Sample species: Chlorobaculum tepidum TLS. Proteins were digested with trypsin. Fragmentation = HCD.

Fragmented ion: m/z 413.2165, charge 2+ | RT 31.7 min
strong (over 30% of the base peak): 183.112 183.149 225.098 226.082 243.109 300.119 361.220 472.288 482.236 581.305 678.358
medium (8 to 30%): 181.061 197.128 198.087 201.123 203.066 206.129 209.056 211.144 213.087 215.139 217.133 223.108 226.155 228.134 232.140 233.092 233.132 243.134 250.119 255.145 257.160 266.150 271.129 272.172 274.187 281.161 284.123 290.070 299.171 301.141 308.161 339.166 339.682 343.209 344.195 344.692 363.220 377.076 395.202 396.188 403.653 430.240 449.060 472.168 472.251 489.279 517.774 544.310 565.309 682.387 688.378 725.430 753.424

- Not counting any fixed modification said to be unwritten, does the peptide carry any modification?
  No, there is none to report.

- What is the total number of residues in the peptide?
  Length: 7 residues.

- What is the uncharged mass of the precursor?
  Neutral mass = 2 × (m/z − 1.00728) = 824.418 Da.

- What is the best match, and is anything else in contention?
  FPVSGYR (confidence 90%)

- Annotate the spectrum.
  {"395.202": "y3", "482.236": "y4", "581.305": "y5", "678.358": "y6", "339.682": "y6²⁺", "344.195": "b3", "217.133": "a2"}

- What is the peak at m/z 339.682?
  That peak, m/z 339.682, is y6²⁺: the last 6 residues (PVSGYR), charge 2+.

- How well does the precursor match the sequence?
  We calculate m/z 413.2163, so the error is +0.4 ppm.

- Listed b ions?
  b3.

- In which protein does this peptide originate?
  DNA gyrase subunit A (gyrA, Q8KG27), residues 516 to 522.